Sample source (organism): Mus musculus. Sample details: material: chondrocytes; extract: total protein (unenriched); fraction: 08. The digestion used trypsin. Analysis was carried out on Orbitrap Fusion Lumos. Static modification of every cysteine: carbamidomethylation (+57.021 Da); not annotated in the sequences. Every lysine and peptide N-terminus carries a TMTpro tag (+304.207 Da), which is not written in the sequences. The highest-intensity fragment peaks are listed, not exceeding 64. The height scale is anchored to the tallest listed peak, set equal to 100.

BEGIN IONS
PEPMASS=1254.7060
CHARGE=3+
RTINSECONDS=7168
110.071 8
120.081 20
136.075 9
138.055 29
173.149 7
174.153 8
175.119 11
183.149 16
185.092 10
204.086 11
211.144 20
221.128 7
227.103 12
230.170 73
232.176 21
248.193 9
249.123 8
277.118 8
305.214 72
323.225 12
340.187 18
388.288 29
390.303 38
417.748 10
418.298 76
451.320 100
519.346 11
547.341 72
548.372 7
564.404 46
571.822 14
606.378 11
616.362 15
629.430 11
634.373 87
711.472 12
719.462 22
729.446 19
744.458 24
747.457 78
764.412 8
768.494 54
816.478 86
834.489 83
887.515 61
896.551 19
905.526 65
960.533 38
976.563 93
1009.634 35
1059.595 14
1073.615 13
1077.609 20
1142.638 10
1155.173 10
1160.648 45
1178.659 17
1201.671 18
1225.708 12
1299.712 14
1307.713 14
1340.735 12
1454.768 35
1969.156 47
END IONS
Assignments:
m/z 120.081: Imm-F
m/z 183.149: internal PL-CO
m/z 211.144: internal PL
m/z 221.128: internal TF-CO
m/z 227.103: internal EP
m/z 249.123: internal TF
m/z 277.118: internal FE
m/z 305.214: whole tag
m/z 340.187: internal EPL
m/z 390.303: a1
m/z 418.298: b1
m/z 451.320: y1
m/z 519.346: a2
m/z 547.341: b2
m/z 564.404: y2
m/z 606.378: a3
m/z 616.362: b3-H2O
m/z 629.430: internal PVK
m/z 634.373: b3
m/z 711.472: y3
m/z 719.462: a4
m/z 729.446: b4-H2O
m/z 744.458: internal PVKD
m/z 747.457: b4
m/z 764.412: internal KDTD
m/z 768.494: y4
m/z 816.478: b5-H2O
m/z 834.489: b5
m/z 887.515: b6-H2O
m/z 896.551: y5
m/z 905.526: b6
m/z 960.533: internal PVKDTD
m/z 976.563: b7
m/z 1009.634: y6
m/z 1059.595: b8-H2O
m/z 1077.609: b8
m/z 1160.648: b9-H2O
m/z 1178.659: b9
m/z 1225.708: y8
m/z 1307.713: b10-H2O
m/z 1340.735: y9
m/z 1454.768: b11
m/z 1969.156: y12
Suggested sequence: LESLSAATTFEPLEPVKDTDIQGFLK (prob. 99%)
Bond coverage: 19 of 25
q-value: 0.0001
Protein match: Nuclear pore complex protein Nup93 (Nup93, Q8BJ71)
Protein positions: 78-103
Organism: Mus musculus